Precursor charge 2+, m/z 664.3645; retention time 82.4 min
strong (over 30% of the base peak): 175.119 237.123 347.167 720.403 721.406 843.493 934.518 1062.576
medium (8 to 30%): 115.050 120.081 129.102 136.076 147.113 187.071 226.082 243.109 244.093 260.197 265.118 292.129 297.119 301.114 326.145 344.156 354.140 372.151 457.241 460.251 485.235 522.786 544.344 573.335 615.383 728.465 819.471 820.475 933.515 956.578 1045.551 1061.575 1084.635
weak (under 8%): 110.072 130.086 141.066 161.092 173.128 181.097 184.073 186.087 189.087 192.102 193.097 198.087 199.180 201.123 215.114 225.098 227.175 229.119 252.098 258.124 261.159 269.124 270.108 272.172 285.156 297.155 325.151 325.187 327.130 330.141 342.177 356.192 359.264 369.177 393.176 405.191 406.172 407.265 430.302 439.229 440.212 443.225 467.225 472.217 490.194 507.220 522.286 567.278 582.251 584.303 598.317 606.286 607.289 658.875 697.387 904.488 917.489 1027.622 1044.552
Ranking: {"GGEGAIDLANAVIK": "secure"}
Precursor mass error: +0.1 ppm | Matched intensity: 26% | Cleavages seen: 12 of 13 | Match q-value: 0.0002 | Stretches of unproven order: none
Matched peaks: b2 at 115.050; y1-H2O at 129.102; y1-NH3 at 130.086; y1 at 147.113; b3-H2O at 226.082; b3 at 244.093; y2 at 260.197; int. NAV at 285.156; b4 at 301.114; a5 at 344.156; b5-H2O at 354.140; int. ANAV at 356.192; y3 at 359.264; b5 at 372.151; y4 at 430.302; a6 at 457.241; b6-H2O at 467.225; b6 at 485.235; y5 at 544.344; b7-H2O at 582.251; y6 at 615.383; y7 at 728.465; y8 at 843.493; y9 at 956.578; y10 at 1027.622; y11 at 1084.635

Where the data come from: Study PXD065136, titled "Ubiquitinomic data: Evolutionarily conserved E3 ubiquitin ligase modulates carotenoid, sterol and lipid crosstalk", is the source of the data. The analysed material came from Phaffia rhodozyma. Experimental condition: strain: CBS 6938; genotype: wild type; material: cells; time: 12 h culture; extract: K-ε-GG ubiquitin remnant peptide enrichment. Digestion was done with trypsin. Instrument: Q Exactive HF-X; fragmentation: HCD.